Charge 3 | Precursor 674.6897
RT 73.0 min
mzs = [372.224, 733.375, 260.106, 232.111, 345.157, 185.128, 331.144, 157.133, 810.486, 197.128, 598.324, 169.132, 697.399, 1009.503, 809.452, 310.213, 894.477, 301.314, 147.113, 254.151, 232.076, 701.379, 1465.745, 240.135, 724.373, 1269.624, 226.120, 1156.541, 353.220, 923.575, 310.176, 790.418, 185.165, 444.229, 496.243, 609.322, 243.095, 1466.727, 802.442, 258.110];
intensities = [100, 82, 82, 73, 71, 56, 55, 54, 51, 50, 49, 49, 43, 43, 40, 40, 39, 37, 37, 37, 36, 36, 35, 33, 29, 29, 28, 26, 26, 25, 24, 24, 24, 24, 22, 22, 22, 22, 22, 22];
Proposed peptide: IAC(cam)VLPVLM(ox)DGIQSHPQK
Probability: 0.99
Calculated monoisotopic mass: 2021.0438 Da
Precursor mass error: +1.7 ppm
Explained intensity: 66%
Cleavages seen: 11 of 17
Organism: Homo sapiens
Assignments: y1 147.113, a2 157.133, internal PV-28 169.132, b2 185.128, internal PV 197.128, internal PQ 226.120, internal AC(cam) 232.076, internal C(cam)V-28 232.111, internal C(cam)V 260.106, internal VLP 310.213, internal AC(cam)V 331.144, b3 345.157, y3 372.224, b4 444.229, y13-64^2 701.379, y6 724.373, y13^2 733.375, y8 894.477, y9 1009.503, y10 1156.541, y11 1269.624, y13 1465.745

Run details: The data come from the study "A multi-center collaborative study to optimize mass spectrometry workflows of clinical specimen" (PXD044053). Sampled organism(s): Homo sapiens. The peptides result from digestion with trypsin. Fragment ions were generated by HCD.